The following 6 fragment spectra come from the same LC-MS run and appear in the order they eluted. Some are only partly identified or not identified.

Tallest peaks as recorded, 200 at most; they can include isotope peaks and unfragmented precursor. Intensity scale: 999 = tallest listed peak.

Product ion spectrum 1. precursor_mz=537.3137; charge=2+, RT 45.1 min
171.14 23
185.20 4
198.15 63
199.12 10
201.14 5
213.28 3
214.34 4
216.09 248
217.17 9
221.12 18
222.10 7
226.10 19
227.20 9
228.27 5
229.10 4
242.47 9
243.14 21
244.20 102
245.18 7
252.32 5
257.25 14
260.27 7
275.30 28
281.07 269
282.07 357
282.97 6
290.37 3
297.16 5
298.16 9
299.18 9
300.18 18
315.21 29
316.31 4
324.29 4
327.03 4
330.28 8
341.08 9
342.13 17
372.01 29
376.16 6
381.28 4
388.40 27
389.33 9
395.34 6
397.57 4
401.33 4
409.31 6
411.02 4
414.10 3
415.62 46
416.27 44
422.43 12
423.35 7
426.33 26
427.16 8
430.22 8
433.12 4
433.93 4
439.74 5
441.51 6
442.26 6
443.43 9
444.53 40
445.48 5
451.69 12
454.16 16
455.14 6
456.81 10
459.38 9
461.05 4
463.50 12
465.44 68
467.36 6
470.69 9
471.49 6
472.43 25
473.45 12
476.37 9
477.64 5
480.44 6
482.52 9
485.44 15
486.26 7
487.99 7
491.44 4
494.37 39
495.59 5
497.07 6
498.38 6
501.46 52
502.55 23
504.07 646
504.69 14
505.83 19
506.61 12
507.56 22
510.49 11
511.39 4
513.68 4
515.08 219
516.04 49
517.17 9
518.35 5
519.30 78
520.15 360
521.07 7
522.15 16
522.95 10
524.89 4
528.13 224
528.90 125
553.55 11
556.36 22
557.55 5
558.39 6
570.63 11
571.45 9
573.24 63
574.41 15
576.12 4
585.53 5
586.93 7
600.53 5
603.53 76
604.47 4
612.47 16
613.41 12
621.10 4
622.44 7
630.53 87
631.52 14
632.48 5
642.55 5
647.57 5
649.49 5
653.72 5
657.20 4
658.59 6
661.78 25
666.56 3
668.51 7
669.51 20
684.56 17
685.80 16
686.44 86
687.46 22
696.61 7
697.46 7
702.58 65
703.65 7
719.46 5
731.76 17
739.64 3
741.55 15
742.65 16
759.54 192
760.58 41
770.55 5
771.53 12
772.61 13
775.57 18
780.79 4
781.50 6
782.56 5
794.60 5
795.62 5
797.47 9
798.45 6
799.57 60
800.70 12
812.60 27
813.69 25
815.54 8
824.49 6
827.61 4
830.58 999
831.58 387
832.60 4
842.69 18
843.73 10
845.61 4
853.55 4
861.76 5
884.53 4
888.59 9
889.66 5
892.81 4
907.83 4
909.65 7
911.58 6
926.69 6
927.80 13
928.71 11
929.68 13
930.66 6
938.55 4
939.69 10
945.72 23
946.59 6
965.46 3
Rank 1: [+57.0215]-SVAEEIIKK
ID confidence: 80%
Peak assignments: {"216.09": "a2+", "244.20": "b2+", "275.30": "y2+", "315.21": "b3+", "388.40": "y3+", "389.33": "y3+ isotope", "426.33": "b4-H2O+", "427.16": "b4-H2O+ isotope", "465.44": "y8++", "501.46": "y4+", "502.55": "y4+ isotope", "528.13": "p-H2O++", "573.24": "b5+", "574.41": "b5+ isotope", "630.53": "y5+", "631.52": "y5+ isotope", "686.44": "b6+", "687.46": "b6+ isotope", "759.54": "y6+", "760.58": "y6+ isotope", "799.57": "b7+", "800.70": "b7+ isotope", "812.60": "y7-H2O+", "830.58": "y7+", "831.58": "y7+ isotope"}

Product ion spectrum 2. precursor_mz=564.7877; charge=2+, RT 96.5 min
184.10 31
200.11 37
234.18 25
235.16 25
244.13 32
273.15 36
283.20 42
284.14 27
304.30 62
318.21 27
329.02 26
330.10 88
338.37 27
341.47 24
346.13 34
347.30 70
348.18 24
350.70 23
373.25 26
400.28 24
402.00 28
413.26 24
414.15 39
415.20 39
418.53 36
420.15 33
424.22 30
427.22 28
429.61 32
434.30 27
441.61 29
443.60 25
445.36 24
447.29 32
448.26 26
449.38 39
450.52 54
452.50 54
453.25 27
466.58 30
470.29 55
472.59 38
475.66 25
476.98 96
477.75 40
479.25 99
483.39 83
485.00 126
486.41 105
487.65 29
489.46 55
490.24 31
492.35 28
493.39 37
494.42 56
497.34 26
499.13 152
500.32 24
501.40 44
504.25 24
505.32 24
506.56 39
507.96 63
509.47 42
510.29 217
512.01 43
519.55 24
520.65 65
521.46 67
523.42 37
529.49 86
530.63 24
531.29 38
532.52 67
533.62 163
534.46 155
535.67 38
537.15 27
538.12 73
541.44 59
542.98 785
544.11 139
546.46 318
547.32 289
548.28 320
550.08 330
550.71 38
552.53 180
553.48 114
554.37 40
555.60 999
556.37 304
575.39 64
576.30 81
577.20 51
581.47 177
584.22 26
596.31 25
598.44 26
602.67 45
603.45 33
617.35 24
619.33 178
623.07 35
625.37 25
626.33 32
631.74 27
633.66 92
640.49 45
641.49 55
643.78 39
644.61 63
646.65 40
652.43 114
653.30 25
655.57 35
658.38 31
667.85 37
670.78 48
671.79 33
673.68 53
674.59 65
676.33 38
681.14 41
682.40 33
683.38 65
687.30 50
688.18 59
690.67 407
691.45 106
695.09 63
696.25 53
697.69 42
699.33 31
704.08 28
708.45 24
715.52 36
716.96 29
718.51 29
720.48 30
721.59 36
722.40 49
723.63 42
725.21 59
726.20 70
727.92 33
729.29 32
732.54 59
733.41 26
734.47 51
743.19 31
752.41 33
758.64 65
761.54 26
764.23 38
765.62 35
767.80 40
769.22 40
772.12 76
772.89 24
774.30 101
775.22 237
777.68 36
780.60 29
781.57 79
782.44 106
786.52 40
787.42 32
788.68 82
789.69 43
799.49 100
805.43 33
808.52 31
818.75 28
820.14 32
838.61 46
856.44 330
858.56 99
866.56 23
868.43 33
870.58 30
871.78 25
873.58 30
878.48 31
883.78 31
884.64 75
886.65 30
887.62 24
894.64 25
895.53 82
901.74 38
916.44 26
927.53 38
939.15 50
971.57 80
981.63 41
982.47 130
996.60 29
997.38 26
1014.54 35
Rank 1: [+43.0058]-ASAGFAAYISK
ID confidence: 90%
Calculated mass: 1127.5611 Da; Backbone bonds with an ion: 10 of 10; Protein: Phosphoglucomutase (pgcA, P18159)
Peak assignments: {"184.10": "b2-H2O+", "234.18": "y2+", "273.15": "b3+", "330.10": "b4+", "347.30": "y3+", "510.29": "y4+", "548.28": "b6+", "555.60": "p-H2O++", "581.47": "y5+", "619.33": "b7+", "652.43": "y6+", "653.30": "y6+ isotope", "782.44": "b8+ or y7-NH3+", "799.49": "y7+", "856.44": "y8+", "895.53": "b9+", "927.53": "y9+", "982.47": "b10+", "1014.54": "y10+"}

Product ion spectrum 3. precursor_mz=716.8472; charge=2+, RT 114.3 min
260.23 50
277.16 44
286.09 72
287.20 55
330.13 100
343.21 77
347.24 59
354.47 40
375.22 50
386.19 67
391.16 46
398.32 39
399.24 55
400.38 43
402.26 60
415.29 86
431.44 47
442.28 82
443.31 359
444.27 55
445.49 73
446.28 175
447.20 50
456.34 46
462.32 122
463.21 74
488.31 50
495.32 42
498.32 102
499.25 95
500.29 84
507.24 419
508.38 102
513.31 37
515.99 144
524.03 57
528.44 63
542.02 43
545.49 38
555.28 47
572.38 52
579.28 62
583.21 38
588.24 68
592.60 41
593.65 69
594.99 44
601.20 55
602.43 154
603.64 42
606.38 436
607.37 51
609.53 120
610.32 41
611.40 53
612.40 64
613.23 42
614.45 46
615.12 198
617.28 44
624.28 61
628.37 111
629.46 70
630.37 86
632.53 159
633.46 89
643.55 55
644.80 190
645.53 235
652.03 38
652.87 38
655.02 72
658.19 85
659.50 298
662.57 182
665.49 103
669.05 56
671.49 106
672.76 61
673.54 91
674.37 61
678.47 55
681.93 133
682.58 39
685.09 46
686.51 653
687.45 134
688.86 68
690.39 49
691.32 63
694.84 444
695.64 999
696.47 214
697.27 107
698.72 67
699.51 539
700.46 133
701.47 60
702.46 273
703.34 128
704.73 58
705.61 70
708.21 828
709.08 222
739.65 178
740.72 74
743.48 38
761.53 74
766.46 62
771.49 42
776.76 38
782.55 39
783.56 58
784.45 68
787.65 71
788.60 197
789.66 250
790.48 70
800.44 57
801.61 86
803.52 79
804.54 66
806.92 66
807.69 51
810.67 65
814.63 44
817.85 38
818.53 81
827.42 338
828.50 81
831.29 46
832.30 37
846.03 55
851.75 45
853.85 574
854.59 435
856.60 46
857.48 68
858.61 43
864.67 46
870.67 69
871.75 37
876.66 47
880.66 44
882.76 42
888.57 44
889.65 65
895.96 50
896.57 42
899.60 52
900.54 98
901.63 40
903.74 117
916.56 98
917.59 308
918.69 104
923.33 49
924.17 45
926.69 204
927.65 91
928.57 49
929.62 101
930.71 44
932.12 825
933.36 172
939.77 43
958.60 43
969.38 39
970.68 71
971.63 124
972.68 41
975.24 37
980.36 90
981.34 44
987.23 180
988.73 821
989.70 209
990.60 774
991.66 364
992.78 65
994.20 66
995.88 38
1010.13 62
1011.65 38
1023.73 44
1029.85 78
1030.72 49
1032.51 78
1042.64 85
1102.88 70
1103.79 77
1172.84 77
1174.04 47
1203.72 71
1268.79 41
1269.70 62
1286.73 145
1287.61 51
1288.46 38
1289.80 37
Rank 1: [+43.0058]-WTNAEGEGVWIK
ID confidence: 85%
Calculated mass: 1431.6783 Da; Backbone bonds with an ion: 9 of 11; Protein: Vegetative catalase (katA, P26901)
Peak assignments: {"446.28": "y3+", "447.20": "y3+ isotope", "498.32": "b4-H2O+", "545.49": "y4+", "602.43": "y5+", "628.37": "b5-NH3+", "645.53": "b5+", "702.46": "b6+", "703.34": "b6+ isotope", "708.21": "p-H2O++", "788.60": "y7+", "888.57": "b8+", "917.59": "y8+", "918.69": "y8+ isotope", "971.63": "y9-NH3+", "972.68": "y9-NH3+ isotope", "988.73": "y9+", "989.70": "y9+ isotope", "1203.72": "y11+", "1286.73": "b11+", "1287.61": "b11+ isotope"}

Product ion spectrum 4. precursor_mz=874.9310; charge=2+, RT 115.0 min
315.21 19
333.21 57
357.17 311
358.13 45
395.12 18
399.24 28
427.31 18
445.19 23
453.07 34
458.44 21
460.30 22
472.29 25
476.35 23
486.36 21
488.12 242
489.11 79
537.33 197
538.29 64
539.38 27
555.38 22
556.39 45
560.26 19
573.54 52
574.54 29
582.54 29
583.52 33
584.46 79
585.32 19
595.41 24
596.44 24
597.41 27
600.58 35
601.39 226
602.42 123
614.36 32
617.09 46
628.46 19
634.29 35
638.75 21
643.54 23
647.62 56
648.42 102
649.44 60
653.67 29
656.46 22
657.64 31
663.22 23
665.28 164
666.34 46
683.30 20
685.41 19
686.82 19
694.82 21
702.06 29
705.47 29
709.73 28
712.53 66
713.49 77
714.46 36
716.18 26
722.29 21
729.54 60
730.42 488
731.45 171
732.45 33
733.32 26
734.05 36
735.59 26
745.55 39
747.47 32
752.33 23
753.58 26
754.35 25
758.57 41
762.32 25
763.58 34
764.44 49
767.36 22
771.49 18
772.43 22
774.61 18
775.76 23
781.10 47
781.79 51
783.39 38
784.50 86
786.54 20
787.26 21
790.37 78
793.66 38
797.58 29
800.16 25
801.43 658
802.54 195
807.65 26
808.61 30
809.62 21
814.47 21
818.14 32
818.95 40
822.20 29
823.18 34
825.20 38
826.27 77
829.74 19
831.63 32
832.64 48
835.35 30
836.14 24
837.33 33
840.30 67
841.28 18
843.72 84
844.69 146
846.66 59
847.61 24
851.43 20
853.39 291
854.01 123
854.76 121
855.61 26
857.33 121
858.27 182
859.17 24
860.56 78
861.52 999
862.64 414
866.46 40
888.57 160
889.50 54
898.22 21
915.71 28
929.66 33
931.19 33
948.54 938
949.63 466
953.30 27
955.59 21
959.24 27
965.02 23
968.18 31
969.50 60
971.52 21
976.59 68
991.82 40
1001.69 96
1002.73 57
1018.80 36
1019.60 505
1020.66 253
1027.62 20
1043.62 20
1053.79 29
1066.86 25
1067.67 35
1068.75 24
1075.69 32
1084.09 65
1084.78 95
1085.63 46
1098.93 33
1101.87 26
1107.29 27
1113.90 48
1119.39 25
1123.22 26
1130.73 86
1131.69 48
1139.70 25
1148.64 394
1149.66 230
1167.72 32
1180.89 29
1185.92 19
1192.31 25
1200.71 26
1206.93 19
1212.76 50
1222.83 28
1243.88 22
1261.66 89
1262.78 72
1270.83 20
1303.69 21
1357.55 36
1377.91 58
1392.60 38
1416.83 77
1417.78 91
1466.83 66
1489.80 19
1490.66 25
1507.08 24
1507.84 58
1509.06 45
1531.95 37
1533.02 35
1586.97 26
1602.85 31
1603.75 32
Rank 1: [+57.0215]-ALDMLEASPVQGFDAK
ID confidence: 75%
Peak assignments: {"333.21": "y3+", "357.17": "b3+", "358.13": "b3+ isotope", "460.30": "a4+", "488.12": "b4+", "489.11": "b4+ isotope", "537.33": "y5+", "538.29": "y5+ isotope", "601.39": "b5+", "648.42": "y6-NH3+", "665.28": "y6+", "666.34": "y6+ isotope", "730.42": "b6+", "731.45": "b6+ isotope", "747.47": "y7-NH3+", "764.44": "y7+", "783.39": "b7-H2O+", "801.43": "b7+", "802.54": "b7+ isotope", "861.52": "y8+", "862.64": "y8+ isotope", "888.57": "b8+", "889.50": "b8+ isotope", "948.54": "y9+", "949.63": "y9+ isotope", "1019.60": "y10+", "1020.66": "y10+ isotope", "1084.78": "b10+", "1085.63": "b10+ isotope", "1148.64": "y11+", "1149.66": "y11+ isotope", "1261.66": "y12+", "1262.78": "y12+ isotope", "1416.83": "b13+", "1489.80": "y14-H2O+", "1507.84": "y14+"}

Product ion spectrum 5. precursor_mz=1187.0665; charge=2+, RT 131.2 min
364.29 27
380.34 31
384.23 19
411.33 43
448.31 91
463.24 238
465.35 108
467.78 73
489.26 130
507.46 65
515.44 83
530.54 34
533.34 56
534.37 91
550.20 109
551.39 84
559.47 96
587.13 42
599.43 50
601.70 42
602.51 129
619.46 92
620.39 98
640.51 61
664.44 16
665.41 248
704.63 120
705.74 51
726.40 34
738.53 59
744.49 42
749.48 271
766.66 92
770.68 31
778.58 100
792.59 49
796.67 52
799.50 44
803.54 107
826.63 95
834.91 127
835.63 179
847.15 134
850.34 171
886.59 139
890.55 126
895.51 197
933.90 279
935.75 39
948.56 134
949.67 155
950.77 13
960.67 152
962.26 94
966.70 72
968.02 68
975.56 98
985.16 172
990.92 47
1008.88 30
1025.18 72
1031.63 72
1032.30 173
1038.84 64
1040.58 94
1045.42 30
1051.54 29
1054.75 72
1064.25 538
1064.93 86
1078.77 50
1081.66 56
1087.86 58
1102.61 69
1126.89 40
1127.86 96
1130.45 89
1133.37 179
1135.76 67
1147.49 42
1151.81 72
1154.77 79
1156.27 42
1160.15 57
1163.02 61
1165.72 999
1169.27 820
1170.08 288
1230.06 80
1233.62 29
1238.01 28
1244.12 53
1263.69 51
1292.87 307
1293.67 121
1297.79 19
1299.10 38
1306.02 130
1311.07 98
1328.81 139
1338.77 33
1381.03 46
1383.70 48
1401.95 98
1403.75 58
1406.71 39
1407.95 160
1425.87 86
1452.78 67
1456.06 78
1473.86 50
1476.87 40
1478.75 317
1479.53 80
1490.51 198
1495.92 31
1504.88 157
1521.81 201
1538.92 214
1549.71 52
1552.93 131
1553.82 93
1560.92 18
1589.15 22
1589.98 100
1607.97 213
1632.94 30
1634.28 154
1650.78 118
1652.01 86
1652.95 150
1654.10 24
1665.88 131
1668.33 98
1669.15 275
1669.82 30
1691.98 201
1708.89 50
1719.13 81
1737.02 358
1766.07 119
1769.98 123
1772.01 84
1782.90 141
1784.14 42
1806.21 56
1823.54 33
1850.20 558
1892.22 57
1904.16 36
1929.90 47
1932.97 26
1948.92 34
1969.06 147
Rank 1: [+43.0058]-HELTIEEADNDLDGLNYLAGK
ID confidence: 85%
Calculated mass: 2372.1132 Da; Backbone bonds with an ion: 9 of 20; Protein: Glucose-6-phosphate isomerase (pgi, P80860)
Peak assignments: {"619.46": "b5-H2O+", "665.41": "y6+", "704.63": "y13++", "738.53": "a6+", "766.66": "b6+", "778.58": "y7+", "835.63": "y8+", "895.51": "b7+", "948.56": "b8-H2O+", "966.70": "b8+", "1081.66": "b9+", "1292.87": "y12+", "1406.71": "b12-NH3+", "1407.95": "y13+", "1478.75": "y14+", "1521.81": "b13-NH3+", "1538.92": "b13+", "1589.98": "y15-H2O+", "1607.97": "y15+", "1691.98": "b15-NH3+", "1708.89": "b15+", "1737.02": "y16+", "1850.20": "y17+", "1969.06": "b17-NH3+"}

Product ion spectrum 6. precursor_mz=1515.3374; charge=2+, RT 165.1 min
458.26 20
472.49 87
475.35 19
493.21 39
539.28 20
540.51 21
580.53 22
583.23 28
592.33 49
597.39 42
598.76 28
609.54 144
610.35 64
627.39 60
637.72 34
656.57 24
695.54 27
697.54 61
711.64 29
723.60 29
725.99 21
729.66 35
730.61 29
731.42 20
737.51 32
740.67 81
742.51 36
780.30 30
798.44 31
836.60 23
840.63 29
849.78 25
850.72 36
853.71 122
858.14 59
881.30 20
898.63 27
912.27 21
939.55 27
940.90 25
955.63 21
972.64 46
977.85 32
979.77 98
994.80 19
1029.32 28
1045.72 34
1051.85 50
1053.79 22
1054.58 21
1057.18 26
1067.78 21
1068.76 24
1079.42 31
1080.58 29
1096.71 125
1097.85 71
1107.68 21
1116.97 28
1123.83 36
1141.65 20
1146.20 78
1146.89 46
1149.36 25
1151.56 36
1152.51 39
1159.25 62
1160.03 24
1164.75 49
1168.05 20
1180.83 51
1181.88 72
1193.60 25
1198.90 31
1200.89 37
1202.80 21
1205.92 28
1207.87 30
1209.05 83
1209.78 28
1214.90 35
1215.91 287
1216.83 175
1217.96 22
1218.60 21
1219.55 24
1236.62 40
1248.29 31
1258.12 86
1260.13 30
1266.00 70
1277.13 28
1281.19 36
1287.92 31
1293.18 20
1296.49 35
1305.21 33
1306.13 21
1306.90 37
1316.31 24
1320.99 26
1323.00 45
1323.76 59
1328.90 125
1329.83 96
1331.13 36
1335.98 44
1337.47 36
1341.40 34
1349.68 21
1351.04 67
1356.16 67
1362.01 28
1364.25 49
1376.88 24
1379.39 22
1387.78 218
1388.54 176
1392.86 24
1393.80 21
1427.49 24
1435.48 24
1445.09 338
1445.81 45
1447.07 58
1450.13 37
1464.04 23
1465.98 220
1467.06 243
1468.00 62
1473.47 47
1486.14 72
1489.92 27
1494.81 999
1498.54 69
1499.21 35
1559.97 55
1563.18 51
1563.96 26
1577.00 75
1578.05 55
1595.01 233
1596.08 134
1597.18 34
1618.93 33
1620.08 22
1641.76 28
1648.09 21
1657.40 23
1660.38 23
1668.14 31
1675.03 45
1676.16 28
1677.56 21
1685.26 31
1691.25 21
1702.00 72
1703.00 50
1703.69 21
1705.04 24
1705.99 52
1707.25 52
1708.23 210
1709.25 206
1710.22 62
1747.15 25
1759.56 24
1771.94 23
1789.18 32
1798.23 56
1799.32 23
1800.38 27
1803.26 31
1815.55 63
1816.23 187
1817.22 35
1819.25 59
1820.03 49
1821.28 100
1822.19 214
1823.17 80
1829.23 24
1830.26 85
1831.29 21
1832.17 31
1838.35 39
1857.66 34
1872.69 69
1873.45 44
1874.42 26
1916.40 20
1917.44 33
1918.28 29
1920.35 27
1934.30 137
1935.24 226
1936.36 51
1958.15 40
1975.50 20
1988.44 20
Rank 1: [+43.0058]-VNPSSVILSGVLLLEHLGWNEAADLVIK
ID confidence: 85%
Calculated mass: 3028.6597 Da; Backbone bonds with an ion: 13 of 27; Protein: Isocitrate dehydrogenase [NADP] (icd, P39126)
Peak assignments: {"472.49": "y4+", "609.54": "b6-H2O+", "610.35": "b6-H2O+ isotope", "711.64": "y7-H2O+", "723.60": "b7-NH3+", "729.66": "y7+", "740.67": "b7+", "836.60": "b8-NH3+", "840.63": "y8-H2O+", "853.71": "b8+", "972.64": "y9+", "979.77": "b10-H2O+", "1068.76": "a11+", "1096.71": "b11+", "1097.85": "b11+ isotope", "1181.88": "a12+", "1209.78": "b12+", "1215.91": "y11+", "1216.83": "y11+ isotope", "1323.00": "b13+", "1328.90": "y12+", "1329.83": "y12+ isotope", "1387.78": "y26++", "1465.98": "y13+", "1467.06": "y13+ isotope", "1577.00": "y14-H2O+", "1595.01": "y14+", "1596.08": "y14+ isotope", "1708.23": "y15+", "1709.25": "y15+ isotope", "1798.23": "b17-NH3+", "1799.32": "b17-NH3+ isotope", "1821.28": "y16+", "1934.30": "y17+"}

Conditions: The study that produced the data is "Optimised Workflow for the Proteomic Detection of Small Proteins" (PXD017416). The sample was taken from Bacillus subtilis subsp. subtilis str. 168. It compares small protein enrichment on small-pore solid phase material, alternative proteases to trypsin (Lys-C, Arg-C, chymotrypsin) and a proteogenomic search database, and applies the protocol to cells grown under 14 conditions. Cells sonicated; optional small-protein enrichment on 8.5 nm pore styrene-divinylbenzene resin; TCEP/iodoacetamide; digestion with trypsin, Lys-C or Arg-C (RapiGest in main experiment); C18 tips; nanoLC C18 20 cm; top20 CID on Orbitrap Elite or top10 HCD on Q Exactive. Recorded for this sample: strain: 168 trp+; material: cells; extract: Lys-C digest; method: LTQ Orbitrap Elite, CID. Proteolytic enzyme: trypsin. The fragmentation method was CID. Low-resolution MS/MS; allow 0.5 m/z on fragment masses.